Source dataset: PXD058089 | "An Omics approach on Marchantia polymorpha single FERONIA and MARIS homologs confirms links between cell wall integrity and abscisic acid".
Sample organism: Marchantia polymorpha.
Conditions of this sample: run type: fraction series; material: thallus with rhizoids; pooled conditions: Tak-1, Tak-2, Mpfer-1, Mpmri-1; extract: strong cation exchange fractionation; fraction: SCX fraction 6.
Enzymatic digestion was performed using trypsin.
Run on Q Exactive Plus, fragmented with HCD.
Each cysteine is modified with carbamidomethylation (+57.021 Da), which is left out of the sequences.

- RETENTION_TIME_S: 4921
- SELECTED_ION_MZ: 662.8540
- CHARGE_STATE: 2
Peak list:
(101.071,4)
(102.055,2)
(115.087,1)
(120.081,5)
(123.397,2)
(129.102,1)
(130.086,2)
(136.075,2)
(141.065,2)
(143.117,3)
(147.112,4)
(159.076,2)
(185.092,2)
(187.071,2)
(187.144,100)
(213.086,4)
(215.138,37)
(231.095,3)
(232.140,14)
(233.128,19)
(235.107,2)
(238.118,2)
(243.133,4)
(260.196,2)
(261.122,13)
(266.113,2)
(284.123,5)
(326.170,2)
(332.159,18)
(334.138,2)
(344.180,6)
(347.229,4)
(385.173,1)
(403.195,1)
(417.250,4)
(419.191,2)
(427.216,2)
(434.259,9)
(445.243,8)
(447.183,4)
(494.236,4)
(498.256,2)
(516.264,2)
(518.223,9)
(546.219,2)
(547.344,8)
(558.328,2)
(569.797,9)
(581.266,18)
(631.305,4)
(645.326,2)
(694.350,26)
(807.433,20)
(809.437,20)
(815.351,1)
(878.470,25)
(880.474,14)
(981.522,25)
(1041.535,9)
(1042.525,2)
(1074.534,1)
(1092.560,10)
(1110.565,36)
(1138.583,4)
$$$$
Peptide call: TLETAFDLSSIK (prob. 0.99)
Modifications: none | Formula: C59H97N13O21 | Calculated mass: 1323.6922 Da | Error: +0.9 ppm | Observed mass: 1323.693 Da
Peaks accounted for:
102.055  E immonium
120.081  F immonium
129.102  y1-H2O
130.086  y1-NH3
147.112  y1
187.144  a2
213.086  ET-H2O internal
215.138  b2
231.095  ET internal
243.133  LE internal
260.196  y2
326.170  b3-H2O
334.138  AFD internal
344.180  b3
347.229  y3
427.216  b4-H2O
434.259  y4
498.256  b5-H2O
516.264  b5
547.344  y5
645.326  b6-H2O
809.437  y7
880.474  y8
981.522  y9
1092.560  y10-H2O
1110.565  y10